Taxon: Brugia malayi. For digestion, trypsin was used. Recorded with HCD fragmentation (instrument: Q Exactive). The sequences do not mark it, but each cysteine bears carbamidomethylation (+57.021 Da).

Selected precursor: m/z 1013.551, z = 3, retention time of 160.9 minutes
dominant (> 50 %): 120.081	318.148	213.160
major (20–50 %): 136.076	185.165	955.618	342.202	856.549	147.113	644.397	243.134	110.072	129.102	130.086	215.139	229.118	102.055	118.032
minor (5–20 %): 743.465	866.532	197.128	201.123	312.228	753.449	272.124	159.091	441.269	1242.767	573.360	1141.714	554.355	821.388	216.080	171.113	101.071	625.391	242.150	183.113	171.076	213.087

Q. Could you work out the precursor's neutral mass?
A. The neutral mass is 3037.631 Da, from (m/z − 1.00728) × 3.

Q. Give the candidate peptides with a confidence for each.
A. VLVELAQLQDEEVGDGTTSVVIVAAELLK
Match confidence: 99%

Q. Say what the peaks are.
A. 147.113 y1 +K; 573.360 y5; 644.397 y6 +A; 743.465 y7 +V; 856.549 y8 +I; 955.618 y9 +V; 1141.714 y11 +SV; 1242.767 y12 +T; 213.160 b2 +VL; 312.228 b3 +V; 441.269 b4 +E; 554.355 b5 +L; 625.391 b6 +A; 753.449 b7 +Q; 866.532 b8 +L; 129.102 y1-H2O; 130.086 y1-NH3; 185.165 a2; 171.113 int VA; 201.123 int VE-CO; 215.139 int EL-CO; 229.118 int VE; 242.150 int QL; 243.134 int EL; 272.124 int VGD; 342.202 int LVE; 101.071 imm Q; 102.055 imm E

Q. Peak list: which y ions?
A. y1, y5, y6, y7, y8, y9, y11 and y12.